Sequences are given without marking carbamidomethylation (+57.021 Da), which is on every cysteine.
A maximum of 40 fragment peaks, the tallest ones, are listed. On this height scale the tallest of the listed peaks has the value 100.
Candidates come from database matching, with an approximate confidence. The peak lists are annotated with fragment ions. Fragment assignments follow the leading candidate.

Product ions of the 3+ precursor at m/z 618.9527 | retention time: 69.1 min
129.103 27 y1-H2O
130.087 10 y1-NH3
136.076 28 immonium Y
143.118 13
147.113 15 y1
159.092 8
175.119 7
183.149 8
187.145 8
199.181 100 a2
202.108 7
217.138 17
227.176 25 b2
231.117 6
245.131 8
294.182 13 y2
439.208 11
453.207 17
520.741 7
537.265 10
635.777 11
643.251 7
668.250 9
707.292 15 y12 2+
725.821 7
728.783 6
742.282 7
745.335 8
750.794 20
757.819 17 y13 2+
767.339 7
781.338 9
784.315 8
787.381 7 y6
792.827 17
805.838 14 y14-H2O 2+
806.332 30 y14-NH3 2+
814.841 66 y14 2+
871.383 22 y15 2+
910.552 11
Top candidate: LINTGAAPEYMAYQFK with a calcium ion in place of two protons (+37.947 Da); the site is not settled
Match confidence: low

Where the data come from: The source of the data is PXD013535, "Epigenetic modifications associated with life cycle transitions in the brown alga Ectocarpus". Sample origin: Ectocarpus siliculosus. The sample: strain: Ec32; material: histones from isolated nuclei; extract: acid-extracted histones, SDS-PAGE gel band, protease digest. Protease used: trypsin. The peptide ions were fragmented by HCD; the mass spectrometer was Q Exactive HF-X.